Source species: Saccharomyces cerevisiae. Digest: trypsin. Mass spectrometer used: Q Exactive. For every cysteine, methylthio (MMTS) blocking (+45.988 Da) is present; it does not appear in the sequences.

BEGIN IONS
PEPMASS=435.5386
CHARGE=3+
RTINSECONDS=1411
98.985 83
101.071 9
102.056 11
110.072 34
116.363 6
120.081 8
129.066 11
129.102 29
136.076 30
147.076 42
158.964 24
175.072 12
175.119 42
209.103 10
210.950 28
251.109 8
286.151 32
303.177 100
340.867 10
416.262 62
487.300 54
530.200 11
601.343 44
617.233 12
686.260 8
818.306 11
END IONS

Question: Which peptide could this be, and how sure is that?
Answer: SSAHM[Oxidation]SSNAIQR - 99%

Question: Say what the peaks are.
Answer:
- 101.071: imm. Q
- 110.072: imm. H
- 147.076: a2
- 175.072: b2
- 175.119: y1
- 209.103: internal AH
- 286.151: y2-NH3
- 303.177: y2
- 416.262: y3
- 487.300: y4
- 530.200: b5
- 601.343: y5
- 617.233: b6
- 686.260: b7-H2O
- 818.306: b8

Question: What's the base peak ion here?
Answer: Identity of m/z 303.177: y2 - the last 2 residues (QR), charge 1+.

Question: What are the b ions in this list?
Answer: b2, b5, b6 and b8.

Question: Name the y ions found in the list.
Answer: y1, y2, y3, y4 and y5.